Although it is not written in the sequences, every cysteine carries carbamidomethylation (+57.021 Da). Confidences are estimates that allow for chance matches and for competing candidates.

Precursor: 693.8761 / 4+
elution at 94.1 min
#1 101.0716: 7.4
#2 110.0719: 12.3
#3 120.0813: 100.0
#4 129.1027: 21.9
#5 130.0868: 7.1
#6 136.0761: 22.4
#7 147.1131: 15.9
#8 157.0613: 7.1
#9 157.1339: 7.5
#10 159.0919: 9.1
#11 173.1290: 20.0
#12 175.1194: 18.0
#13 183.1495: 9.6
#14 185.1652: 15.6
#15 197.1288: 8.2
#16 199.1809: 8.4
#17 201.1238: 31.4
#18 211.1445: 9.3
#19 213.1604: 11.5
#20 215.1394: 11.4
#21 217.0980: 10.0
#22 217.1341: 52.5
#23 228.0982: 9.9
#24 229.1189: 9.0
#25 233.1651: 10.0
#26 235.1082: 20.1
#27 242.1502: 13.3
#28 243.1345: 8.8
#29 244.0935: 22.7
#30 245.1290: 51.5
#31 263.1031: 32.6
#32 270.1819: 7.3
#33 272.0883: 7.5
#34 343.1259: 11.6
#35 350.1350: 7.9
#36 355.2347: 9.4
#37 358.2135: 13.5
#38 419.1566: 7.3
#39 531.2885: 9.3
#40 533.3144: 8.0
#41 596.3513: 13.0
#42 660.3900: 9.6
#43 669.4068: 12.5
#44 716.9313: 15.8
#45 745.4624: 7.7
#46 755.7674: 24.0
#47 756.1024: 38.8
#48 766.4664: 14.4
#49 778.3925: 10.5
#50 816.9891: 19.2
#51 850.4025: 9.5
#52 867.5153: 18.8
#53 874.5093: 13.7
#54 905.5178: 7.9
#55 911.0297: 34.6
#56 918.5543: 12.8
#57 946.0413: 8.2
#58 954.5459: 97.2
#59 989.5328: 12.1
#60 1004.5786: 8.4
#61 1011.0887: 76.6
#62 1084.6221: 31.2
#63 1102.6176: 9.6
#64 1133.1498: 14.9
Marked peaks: y1 +R 175.1194, y6 669.4068, y11++ 660.3900, y12++ +L 716.9313, y13++ +V 766.4664, y14++ +T 816.9891, y15++ +T 867.5153, y16++ +S 911.0297, y17++ +S 954.5459, y18++ +L 1011.0887, y19++ +F 1084.6221, y20++ +P 1133.1498, y20+++ 755.7674, b2 +FD 263.1031, b3 +S 350.1350, y17-NH3++ 946.0413, b4-H2O 419.1566, a2 235.1082, int LS-CO 173.1290, int PI-CO 183.1495, int VL-CO 185.1652, int LS 201.1238, int PI 211.1445, int VL 213.1604, int PF-CO 217.1341, int PF 245.1290, int PFL 358.2135, imm. H 110.0719, imm. F 120.0813, y20+++ M+1 756.1024
Sequences that fit:
- FDSSAPFLSSTTVLFRPIHPINGLR (99%)
PTMs: none | Chemical formula: C128H198N34O35 | Calculated monoisotopic mass: 2771.4759 Da | Mass error: -0.2 ppm | Bond coverage: 14 of 24 | Protein match: Cadherin EGF LAG seven-pass G-type receptor 1 (CELSR1, Q9NYQ6) | Order not shown by the fragments: F1-D2, S4-A5, F15-H19, P20-L24

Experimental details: The sample was taken from Homo sapiens. Cleaved with trypsin. Fragmentation method: HCD.